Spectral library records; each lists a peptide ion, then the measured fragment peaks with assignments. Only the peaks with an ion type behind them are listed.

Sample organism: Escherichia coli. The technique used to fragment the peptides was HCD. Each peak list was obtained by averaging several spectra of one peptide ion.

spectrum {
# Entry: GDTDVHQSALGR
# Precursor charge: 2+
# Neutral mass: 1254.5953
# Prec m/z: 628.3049
# mz,height,ion
101.071,483,imm Q
110.071,10000,imm H
112.087,696,imm R-NH3
158.092,492,y1-NH3
173.057,978,b2
175.119,2184,y1
215.114,516,y2-NH3
232.141,559,y2
256.093,488,b3-H2O
329.180,1213,internal SALG
371.121,462,b4-H2O
384.708,1482,y7 2+
389.129,785,b4
416.263,499,y4
503.294,1603,y5
542.282,498,y10 2+
613.339,782,y6-H2O
614.327,590,y6-NH3
619.298,414,precursor-H2O 2+
625.259,385,b6
631.352,2524,y6
768.410,1694,y7
}
How sure: confident, 99%

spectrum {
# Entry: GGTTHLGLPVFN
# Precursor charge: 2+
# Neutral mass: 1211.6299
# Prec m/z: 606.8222
# mz,height,ion
110.071,4453,imm H
120.081,10000,imm F
133.061,4563,y1
169.134,1660,internal PV-CO
183.149,1002,internal LP-CO
197.129,1301,internal PV
211.145,475,internal LP
216.098,372,b3
223.156,377,internal HL-CO
251.151,626,internal HL
263.103,1678,y2-NH3
280.129,2346,y2
308.172,294,internal HLG
361.186,1282,y3-H2O
417.728,424,b9 2+
421.257,337,internal HLGL
426.210,1250,a5
436.195,519,b5-H2O
454.204,1342,b5
539.294,1064,a6
549.283,333,b6-H2O
567.290,1460,b6
596.316,552,a7
624.311,2585,b7
709.399,1672,a8
719.385,601,b8-H2O
737.394,3655,b8
834.449,544,b9
905.524,413,a10
933.516,721,b10
}
How sure: confident, 99%

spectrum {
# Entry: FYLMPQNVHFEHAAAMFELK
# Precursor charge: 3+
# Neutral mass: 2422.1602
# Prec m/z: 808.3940
# mz,height,ion
260.196,1812,y2
283.145,7869,a2
311.140,10000,b2
340.162,1401,internal PQN
424.224,3512,b3
439.228,895,internal PQNV
536.309,856,y4
667.315,1607,y17 3+
738.374,854,y6
822.401,994,y14 2+
880.454,956,y8
926.447,923,y16-NH3 2+
934.962,6088,y16 2+
1000.482,1398,y17 2+
1017.515,991,y9
1293.632,1447,y11
1430.680,1838,y12
}
How sure: confident, 99%

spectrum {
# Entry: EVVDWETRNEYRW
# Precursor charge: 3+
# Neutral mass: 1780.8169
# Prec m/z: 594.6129
# mz,height,ion
136.076,2041,imm Y
159.092,3467,imm W
187.108,1333,internal VD-CO
201.124,8652,a2
211.108,1365,b2-H2O
215.103,2556,internal VD
229.118,2502,b2
274.119,1233,internal DW-CO
302.114,795,internal DW
310.176,850,b3-H2O
344.172,652,y2-NH3
512.752,3738,y7 2+
524.262,3306,y3
568.267,941,y8-H2O 2+
577.273,6025,y8 2+
635.286,2874,y4-H2O
661.803,651,y9-NH3 2+
670.312,9834,y9 2+
718.820,589,y10-H2O 2+
719.316,1284,y10-NH3 2+
727.826,10000,y10 2+
767.347,931,y5
777.360,6890,y11 2+
1007.469,716,y7-NH3
1136.510,649,y8-NH3
}
How sure: confident, 99%